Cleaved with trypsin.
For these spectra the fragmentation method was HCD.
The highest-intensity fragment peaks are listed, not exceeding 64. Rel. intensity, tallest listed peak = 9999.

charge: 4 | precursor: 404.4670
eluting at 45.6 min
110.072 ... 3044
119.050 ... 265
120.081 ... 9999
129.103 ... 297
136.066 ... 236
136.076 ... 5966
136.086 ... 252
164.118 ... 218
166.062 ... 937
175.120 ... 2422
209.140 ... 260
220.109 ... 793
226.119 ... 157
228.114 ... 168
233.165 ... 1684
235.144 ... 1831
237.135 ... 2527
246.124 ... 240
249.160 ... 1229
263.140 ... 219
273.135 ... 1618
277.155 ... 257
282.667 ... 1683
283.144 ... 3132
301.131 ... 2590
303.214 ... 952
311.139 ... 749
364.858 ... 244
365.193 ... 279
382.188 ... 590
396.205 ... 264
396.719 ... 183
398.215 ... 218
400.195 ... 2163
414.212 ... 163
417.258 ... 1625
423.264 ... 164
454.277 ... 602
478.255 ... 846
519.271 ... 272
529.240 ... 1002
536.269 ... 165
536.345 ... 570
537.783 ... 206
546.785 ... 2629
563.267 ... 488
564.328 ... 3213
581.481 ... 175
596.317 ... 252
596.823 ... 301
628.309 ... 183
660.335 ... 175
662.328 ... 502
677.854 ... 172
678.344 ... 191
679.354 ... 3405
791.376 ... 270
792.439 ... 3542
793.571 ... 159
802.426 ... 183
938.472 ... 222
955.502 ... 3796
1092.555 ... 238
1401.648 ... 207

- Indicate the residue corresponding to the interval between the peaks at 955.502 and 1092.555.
  The gap equals 137.053 and corresponds to histidine (H), which has a residue mass of 137.059.

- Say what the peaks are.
  175.120 y1
303.214 y2
417.258 y3
564.328 y4
282.667 y4++
679.354 y5
792.439 y6
396.719 y6++
955.502 y7
478.255 y7++
1092.555 y8
546.785 y8++
364.858 y8+++
596.317 y9++
677.854 y10++
662.328 y5-NH3
938.472 y7-NH3
537.783 y8-H2O++
233.165 a2
209.140 int VH-CO
235.144 int YV-CO
237.135 int VH
249.160 int YI-CO
263.140 int YV
273.135 int HY-CO
277.155 int YI
283.144 int FY-CO
301.131 int HY
311.139 int FY
414.212 int HYI
529.240 int HYID
110.072 H immonium
120.081 F immonium
136.076 Y immonium
365.193 y8+++ 13C
596.823 y9++ 13C

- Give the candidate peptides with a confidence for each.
  LFYVHYIDFNKR 99%

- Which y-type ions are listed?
  y1, y2, y3, y4, y5, y6, y7, y8, y9 and y10.